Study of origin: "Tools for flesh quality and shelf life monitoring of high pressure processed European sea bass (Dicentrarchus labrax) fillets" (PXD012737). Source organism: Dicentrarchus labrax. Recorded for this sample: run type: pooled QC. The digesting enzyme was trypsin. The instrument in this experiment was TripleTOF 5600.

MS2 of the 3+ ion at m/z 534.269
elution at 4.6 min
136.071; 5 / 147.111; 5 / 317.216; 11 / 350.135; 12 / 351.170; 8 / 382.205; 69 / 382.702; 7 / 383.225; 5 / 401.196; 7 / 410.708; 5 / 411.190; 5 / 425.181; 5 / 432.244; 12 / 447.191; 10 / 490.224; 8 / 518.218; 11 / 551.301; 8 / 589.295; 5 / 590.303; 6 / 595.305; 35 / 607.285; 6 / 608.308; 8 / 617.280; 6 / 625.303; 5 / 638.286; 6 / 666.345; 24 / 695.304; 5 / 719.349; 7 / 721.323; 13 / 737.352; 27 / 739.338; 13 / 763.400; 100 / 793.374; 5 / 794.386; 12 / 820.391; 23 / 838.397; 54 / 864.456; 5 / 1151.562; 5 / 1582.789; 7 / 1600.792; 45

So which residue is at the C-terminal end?
Lysine, K.

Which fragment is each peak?
y(1) (147.111); y(3) (317.216); internal AYD (350.135); y(7) 2+ (382.205); b(8)-H2O 2+ (410.708); b(8)-NH3 2+ (411.190); y(4) (432.244); b(6)-H2O (590.303); y(5) (595.305); b(6) (608.308); y(6) (666.345); b(7)-H2O (719.349); b(7) (737.352); y(7) (763.400); b(8)-H2O (820.391); b(8) (838.397); y(8) (864.456); y(11) (1151.562); prec (1600.792)

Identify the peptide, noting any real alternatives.
VNVHGTETPAYDAVK
Confidence in the match: 0.99

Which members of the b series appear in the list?
b6, b7 and b8.